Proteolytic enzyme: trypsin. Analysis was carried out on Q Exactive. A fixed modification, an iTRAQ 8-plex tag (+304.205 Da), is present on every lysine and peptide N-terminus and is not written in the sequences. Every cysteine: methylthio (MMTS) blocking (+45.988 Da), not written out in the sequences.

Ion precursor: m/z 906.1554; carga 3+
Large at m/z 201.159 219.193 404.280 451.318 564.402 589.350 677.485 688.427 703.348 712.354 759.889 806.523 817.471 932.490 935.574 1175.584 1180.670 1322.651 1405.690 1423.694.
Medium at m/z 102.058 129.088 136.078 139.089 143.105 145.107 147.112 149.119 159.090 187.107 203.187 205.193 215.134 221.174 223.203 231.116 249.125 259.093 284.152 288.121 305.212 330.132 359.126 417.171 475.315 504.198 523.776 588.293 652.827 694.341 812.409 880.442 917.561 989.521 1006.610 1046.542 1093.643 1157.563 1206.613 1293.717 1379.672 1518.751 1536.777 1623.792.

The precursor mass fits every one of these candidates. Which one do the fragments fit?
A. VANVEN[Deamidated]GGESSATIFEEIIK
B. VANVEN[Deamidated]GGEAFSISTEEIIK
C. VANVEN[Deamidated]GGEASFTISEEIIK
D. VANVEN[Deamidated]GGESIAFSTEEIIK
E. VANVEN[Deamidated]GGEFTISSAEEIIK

E fits best. Matches (b and y ions) = 14 for A, 14 for B, 14 for C, 14 for D and 21 for E.

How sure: 99%
Assigned peaks: 451.32 [y1], 564.40 [y2], 677.49 [y3], 806.52 [y4], 935.57 [y5], 1006.61 [y6], 1093.64 [y7], 1180.67 [y8], 404.28 [b1], 475.32 [b2], 589.35 [b3], 688.43 [b4], 817.47 [b5], 932.49 [b6], 989.52 [b7], 1046.54 [b8], 1175.58 [b9], 1322.65 [b10], 1423.69 [b11], 1536.78 [b12], 1623.79 [b13], 917.56 [y5-H2O], 1157.56 [b9-H2O], 1405.69 [b11-H2O], 1518.75 [b12-H2O], 259.09 [internal EE], 288.12 [internal SAE], 330.13 [internal AEE], 305.21 [whole tag]